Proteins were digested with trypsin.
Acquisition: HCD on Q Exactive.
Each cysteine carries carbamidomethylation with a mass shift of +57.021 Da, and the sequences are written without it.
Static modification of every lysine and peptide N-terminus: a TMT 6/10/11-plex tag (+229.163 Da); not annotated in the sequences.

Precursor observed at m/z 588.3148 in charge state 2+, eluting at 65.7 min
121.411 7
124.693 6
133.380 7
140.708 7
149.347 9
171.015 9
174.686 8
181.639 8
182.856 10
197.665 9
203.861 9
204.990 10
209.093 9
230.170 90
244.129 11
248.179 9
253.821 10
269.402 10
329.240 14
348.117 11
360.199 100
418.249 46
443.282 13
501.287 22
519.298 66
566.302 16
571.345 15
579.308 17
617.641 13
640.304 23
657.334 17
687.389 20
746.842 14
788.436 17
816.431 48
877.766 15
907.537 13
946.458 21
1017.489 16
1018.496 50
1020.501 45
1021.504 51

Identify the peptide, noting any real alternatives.
STTPAEQRG
Confidence: high
Lower-ranked matches: nothing close

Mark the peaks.
230.170 (tag ion) | 360.199 (y3) | 418.249 (b2) | 501.287 (b3-H2O) | 519.298 (b3) | 579.308 (parent-H2O^2) | 640.304 (y6-NH3) | 657.334 (y6) | 687.389 (b5) | 788.436 (a6) | 816.431 (b6)

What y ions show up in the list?
y3 and y6.

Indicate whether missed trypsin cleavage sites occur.
Missed sites: 1, after R8.

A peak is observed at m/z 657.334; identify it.
That's y6 at m/z 657.334, in other words the last 6 residues (PAEQRG), charge 1+.